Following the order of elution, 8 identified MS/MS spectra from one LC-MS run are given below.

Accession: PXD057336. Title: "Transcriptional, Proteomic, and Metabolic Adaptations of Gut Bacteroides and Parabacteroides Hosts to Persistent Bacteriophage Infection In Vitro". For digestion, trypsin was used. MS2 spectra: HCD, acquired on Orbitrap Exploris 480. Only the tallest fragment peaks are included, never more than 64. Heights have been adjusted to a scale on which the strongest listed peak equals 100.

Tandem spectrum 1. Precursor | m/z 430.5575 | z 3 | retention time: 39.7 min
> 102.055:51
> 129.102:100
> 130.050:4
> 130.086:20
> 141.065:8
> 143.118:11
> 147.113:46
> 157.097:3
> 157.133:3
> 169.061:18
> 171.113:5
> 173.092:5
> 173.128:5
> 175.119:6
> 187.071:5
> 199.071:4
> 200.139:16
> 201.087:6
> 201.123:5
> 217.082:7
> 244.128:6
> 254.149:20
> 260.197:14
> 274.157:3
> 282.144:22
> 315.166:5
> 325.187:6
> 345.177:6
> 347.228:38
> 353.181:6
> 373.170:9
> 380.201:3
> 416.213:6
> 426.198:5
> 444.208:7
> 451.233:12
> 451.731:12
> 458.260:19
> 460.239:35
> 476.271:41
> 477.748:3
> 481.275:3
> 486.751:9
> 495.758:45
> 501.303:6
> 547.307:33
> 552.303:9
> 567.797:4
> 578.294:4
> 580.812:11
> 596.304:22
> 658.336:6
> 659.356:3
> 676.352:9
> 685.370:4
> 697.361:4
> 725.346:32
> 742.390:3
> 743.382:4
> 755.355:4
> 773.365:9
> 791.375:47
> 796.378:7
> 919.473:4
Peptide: EGLAKDEAESLK [very strong, 99%]
Chemical formula: C54H92N14O22
Precursor error: -0.3 ppm
Backbone bonds with an ion: 11 of 11
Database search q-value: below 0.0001
Peak labels:
102.055,a1
129.102,y1-H2O
130.086,y1-NH3
143.118,int. GL-CO
147.113,y1
169.061,b2-H2O
171.113,int. GL
173.092,int. EA-CO
173.128,int. SL-CO
187.071,b2
199.071,int. ES-H2O
200.139,int. AK
201.087,int. EA
201.123,int. SL
217.082,int. ES
244.128,int. KD
260.197,y2
274.157,y5++
282.144,b3-H2O
315.166,int. AKD
347.228,y3
353.181,b4-H2O
373.170,int. KDE
444.208,int. AKDE
451.233,y8-H2O++
451.731,y8-NH3++
458.260,y4-H2O
460.239,y8++
476.271,y4
481.275,b5-H2O
486.751,y9-H2O++
495.758,y9++
547.307,y5
552.303,y10++
580.812,y11++
596.304,b6-H2O
658.336,y6-H2O
676.352,y6
725.346,b7-H2O
773.365,y7-H2O
791.375,y7
796.378,b8-H2O
919.473,y8

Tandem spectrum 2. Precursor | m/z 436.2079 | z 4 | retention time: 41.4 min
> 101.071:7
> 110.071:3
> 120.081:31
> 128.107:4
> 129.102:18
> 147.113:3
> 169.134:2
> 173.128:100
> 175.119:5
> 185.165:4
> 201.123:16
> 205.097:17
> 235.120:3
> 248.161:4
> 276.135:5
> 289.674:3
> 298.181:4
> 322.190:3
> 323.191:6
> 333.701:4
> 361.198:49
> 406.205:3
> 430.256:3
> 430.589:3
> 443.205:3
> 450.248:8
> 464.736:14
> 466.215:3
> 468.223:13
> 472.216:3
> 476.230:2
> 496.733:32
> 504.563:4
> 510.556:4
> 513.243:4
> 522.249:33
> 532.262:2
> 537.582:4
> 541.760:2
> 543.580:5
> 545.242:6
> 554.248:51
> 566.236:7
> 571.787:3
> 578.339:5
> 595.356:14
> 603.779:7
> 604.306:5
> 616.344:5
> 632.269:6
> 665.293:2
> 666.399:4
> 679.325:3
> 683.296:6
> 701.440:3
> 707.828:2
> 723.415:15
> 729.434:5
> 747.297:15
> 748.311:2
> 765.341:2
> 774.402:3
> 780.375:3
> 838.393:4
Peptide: IVDSHC[Carbamidomethyl]LHTIC[Carbamidomethyl]SSGR [strong, 90%]
Chemical formula: C70H116N24O24S2
Precursor error: -0.6 ppm
Backbone bonds with an ion: 9 of 14
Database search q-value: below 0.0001
Peak labels:
110.071,H immonium
175.119,y1
185.165,a2
406.205,y4
443.205,y11+++
472.216,y12+++
510.556,y13+++
532.262,b9++
543.580,y14+++
566.236,y5
679.325,y6
707.828,y12++
765.341,y13++
780.375,y7
Probably co-isolated: FGAPHITK (2+, m/z 435.74): y1 147.113, b2 205.097, y2 248.161, b3 276.135, y5 595.356, y6 666.399, y7 723.415

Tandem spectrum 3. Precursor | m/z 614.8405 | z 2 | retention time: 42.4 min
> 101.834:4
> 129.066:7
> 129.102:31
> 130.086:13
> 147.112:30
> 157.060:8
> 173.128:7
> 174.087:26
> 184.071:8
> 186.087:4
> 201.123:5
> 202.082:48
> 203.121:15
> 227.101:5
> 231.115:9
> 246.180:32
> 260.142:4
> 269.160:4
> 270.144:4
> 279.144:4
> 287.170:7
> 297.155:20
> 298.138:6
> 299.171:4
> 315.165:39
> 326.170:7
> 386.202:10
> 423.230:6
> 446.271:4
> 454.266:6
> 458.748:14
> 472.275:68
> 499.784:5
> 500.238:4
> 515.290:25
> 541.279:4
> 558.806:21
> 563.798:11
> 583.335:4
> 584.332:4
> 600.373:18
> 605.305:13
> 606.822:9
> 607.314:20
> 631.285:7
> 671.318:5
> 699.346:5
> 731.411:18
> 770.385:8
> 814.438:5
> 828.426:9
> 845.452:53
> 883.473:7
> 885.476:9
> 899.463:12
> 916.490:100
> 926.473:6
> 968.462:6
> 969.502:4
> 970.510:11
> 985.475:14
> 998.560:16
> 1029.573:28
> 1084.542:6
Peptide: MVLATRPPESK [strong, 90%]
Chemical formula: C53H93N15O16S
Precursor error: +1.5 ppm
Backbone bonds with an ion: 4 of 10
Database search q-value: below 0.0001
Peak labels:
129.102,y1-H2O
130.086,y1-NH3
147.112,y1
203.121,a2
231.115,b2
270.144,y5-H2O++
499.784,y9++
814.438,y7
885.476,y8
998.560,y9
Probably co-isolated: NSLANMKPEVK (2+, m/z 615.83): b2 202.082, y2 246.180, b3 315.165, b4 386.202, y4 472.275, y5 600.373, b6 631.285, y6 731.411, y7 845.452, y8 916.490, b9 985.475, y9 1029.573, b10 1084.542

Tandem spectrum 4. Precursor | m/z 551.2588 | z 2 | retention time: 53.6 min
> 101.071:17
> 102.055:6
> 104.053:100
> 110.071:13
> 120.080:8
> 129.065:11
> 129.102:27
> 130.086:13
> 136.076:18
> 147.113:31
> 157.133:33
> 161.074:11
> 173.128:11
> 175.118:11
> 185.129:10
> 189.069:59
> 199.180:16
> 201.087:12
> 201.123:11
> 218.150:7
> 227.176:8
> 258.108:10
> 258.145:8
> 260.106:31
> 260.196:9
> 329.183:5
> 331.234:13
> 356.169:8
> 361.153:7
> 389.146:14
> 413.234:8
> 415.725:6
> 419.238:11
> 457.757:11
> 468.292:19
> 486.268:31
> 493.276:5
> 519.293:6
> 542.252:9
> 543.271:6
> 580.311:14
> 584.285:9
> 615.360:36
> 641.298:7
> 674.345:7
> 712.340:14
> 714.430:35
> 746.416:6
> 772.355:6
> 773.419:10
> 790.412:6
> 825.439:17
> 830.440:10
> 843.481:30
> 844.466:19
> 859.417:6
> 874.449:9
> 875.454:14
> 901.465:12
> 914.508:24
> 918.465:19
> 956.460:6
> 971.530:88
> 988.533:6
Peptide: QNYNYPFR [strong, 90%]
Chemical formula: C51H68N14O14
Precursor error: -0.8 ppm
Backbone bonds with an ion: 3 of 7
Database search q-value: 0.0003
Peak labels:
101.071,a1
120.080,F immonium
136.076,Y immonium
175.118,y1
389.146,b3-NH3
419.238,y3
542.252,p-H2O++
859.417,y6
Probably co-isolated: MGAEVFHALK (2+, m/z 551.79): y1 147.113, b2 189.069, b3 260.106, y2 260.196, y3 331.234, y4 468.292, y5 615.360, y6 714.430, y8 914.508, b9 956.460, y9 971.530

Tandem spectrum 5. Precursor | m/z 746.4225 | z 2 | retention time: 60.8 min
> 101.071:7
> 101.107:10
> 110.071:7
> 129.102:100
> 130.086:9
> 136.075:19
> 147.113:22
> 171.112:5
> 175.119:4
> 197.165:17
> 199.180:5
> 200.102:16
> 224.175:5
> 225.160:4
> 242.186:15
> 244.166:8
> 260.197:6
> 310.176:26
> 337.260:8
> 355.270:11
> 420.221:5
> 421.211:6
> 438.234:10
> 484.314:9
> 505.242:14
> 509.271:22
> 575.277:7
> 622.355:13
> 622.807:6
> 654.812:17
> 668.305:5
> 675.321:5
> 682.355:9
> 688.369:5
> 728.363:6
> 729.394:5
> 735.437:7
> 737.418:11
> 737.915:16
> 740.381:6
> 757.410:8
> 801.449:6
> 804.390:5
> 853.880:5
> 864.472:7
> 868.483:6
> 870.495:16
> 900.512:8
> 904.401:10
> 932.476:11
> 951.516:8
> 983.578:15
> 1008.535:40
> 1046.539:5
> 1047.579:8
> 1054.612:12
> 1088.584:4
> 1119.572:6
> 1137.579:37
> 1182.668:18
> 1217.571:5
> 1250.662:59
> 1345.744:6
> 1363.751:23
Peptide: KLLEGSEIIAQYK [very strong, 99%]
Chemical formula: C68H114N16O21
Precursor error: -2.7 ppm
Backbone bonds with an ion: 11 of 12
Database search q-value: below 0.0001
Species: Bacteroides intestinalis
Peak labels:
101.071,Q immonium
101.107,a1
129.102,y1-H2O
130.086,y1-NH3
136.075,Y immonium
147.113,y1
200.102,int. AQ
224.175,b2-H2O
225.160,b2-NH3
242.186,b2
310.176,y2
337.260,b3-H2O
355.270,b3
420.221,y3-H2O
421.211,y3-NH3
438.234,y3
484.314,b4
509.271,y4
622.355,y5
735.437,y6
737.418,p-H2O++
737.915,p-NH3++
740.381,b7-NH3
757.410,b7
870.495,b8
951.516,y8
983.578,b9
1008.535,y9
1054.612,b10
1119.572,y10-H2O
1137.579,y10
1182.668,b11
1250.662,y11
1345.744,b12
1363.751,y12

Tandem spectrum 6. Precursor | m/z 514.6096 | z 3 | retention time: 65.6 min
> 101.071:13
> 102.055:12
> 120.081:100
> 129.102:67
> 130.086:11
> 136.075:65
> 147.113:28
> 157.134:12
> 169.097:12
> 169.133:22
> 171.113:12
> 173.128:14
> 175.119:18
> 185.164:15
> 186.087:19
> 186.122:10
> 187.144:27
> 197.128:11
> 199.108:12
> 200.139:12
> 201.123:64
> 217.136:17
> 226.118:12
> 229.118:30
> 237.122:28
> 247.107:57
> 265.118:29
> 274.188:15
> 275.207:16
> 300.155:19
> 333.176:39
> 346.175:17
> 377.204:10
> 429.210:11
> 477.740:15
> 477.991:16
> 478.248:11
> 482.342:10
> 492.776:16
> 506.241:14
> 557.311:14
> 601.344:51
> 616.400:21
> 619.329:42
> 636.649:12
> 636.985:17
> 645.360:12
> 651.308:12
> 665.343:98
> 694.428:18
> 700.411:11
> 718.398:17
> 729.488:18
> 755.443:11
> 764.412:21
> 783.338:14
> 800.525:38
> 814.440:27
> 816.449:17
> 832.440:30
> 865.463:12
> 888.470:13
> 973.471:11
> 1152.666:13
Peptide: ANATAPAINVLETEK [very strong, 99%]
Chemical formula: C66H112N18O24
Precursor error: -1.8 ppm
Backbone bonds with an ion: 8 of 14
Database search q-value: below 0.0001
Peak labels:
102.055,E immonium
129.102,y1-H2O
130.086,y1-NH3
147.113,y1
186.087,b2
377.204,y3
429.210,b5
506.241,y4
557.311,y10++
619.329,y5
718.398,y6
832.440,y7
Probably co-isolated: DLALLIDKK (2+, m/z 514.82): b2 229.118, y2 275.207, b3 300.155, y5 616.400, y6 729.488, y7 800.525

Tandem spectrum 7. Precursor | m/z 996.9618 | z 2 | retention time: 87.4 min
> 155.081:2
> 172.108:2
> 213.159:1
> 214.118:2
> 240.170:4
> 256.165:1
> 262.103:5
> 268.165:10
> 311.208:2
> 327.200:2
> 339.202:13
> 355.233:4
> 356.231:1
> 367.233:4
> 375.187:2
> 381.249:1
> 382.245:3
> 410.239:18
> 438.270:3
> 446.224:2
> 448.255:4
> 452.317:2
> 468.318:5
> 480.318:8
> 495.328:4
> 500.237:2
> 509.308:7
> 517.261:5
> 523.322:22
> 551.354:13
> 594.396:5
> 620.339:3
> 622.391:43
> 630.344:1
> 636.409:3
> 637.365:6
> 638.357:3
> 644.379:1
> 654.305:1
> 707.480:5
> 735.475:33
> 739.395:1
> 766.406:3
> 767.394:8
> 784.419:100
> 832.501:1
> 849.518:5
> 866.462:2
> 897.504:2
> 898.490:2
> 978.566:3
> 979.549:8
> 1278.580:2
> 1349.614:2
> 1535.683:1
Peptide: VNLMDAASEDSDTPVPFGK [strong, 90%]
Chemical formula: C85H133N21O32S
Precursor error: -2.8 ppm
Backbone bonds with an ion: 7 of 18
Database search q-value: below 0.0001
Peak labels:
214.118,b2
327.200,b3
448.255,y4
644.379,y6
1278.580,y12
1349.614,y13
1535.683,y15

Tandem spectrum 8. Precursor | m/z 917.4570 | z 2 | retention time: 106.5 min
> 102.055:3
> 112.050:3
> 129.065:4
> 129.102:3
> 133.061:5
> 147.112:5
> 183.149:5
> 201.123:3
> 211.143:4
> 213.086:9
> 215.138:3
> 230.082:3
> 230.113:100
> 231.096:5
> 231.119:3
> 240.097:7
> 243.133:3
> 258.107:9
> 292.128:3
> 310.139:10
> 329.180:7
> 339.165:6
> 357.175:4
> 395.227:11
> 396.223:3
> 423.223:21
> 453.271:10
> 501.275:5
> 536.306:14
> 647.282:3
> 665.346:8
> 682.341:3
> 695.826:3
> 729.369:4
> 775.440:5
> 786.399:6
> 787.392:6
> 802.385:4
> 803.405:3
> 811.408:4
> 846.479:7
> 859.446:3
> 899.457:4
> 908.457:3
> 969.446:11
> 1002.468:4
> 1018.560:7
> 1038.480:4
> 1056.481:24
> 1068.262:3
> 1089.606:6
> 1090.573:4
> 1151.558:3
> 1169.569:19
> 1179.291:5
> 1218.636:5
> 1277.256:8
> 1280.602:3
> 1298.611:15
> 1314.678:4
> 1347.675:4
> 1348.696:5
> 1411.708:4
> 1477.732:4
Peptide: [Gln->pyro-Glu]-QTPLLEISGTEEGTTFK [very strong, 99%]
Chemical formula: C81H128N18O30
Precursor error: -2.7 ppm
Backbone bonds with an ion: 10 of 16
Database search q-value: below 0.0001
Species: Bacteroides intestinalis
Peak labels:
102.055,E immonium
129.102,y1-H2O
147.112,y1
213.086,b2
292.128,b3-H2O
310.139,b3
395.227,y3
423.223,b4
453.271,int. PLLE
536.306,b5
665.346,b6
682.341,y6
811.408,y15++
908.457,p-H2O++
969.446,y9
1038.480,y10-H2O
1056.481,y10
1151.558,y11-H2O
1169.569,y11
1280.602,y12-H2O
1298.611,y12
1411.708,y13
Probably co-isolated: EQVEEEATAAGIVDMIK (2+, m/z 916.95): b2 258.107, b3 357.175, y7 775.440, y10 1018.560, y12 1218.636, y13 1347.675